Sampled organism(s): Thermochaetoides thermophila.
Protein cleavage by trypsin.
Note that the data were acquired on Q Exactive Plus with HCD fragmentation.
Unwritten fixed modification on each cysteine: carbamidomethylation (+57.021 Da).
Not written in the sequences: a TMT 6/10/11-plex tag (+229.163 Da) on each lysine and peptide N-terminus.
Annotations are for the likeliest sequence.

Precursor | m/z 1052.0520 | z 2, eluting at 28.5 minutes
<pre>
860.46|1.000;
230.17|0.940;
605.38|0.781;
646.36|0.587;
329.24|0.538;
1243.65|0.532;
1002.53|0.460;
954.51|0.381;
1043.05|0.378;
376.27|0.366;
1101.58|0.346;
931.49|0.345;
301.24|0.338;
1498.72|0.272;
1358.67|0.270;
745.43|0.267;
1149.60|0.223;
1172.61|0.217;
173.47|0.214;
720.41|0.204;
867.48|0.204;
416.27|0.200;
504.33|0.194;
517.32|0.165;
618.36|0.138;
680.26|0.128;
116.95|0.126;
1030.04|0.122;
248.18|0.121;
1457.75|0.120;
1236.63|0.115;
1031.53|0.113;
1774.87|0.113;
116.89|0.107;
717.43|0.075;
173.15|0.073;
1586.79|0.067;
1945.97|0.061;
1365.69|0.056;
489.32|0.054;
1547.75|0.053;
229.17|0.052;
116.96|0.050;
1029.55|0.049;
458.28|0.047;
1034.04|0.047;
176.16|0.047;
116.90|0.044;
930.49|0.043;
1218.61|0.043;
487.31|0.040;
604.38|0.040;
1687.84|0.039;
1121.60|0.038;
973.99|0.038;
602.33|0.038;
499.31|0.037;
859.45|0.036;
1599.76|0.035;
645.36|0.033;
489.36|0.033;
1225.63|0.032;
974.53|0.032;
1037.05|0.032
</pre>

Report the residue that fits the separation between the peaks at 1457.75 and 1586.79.
The residue matching the gap of 129.04 is glutamate (E), residue mass 129.04.

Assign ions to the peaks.
376.27	y1
504.33	y2
605.38	y3
720.41	y4
867.48	y5
954.51	y6
1101.58	y7
1172.61	y8
1243.65	y9
1358.67	y10
1457.75	y11
1586.79	y12
1687.84	y13
1774.87	y14
329.24	b1
416.27	b2
517.32	b3
646.36	b4
745.43	b5
860.46	b6
931.49	b7
1002.53	b8
1149.60	b9
1236.63	b10
1498.72	b12
1599.76	b13
487.31	y2-NH3
1225.63	y9-H2O
499.31	b3-H2O
1218.61	b10-H2O
1365.69	b11-H2O
301.24	a1
489.32	a3
618.36	a4
717.43	a5
974.53	a8
1121.60	a9
1043.05	p-H2O++
230.17	cleaved tag

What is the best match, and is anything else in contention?
VSTEVDAAFSFDTQK
Reliability: secure

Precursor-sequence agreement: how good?
The theoretical value, m/z 1052.0541, yields a relative error of -2.0 ppm.

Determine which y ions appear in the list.
y1, y2, y3, y4, y5, y6, y7, y8, y9, y10, y11, y12, y13 and y14.

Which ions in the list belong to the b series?
b1, b2, b3, b4, b5, b6, b7, b8, b9, b10, b12 and b13.

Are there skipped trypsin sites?
Zero.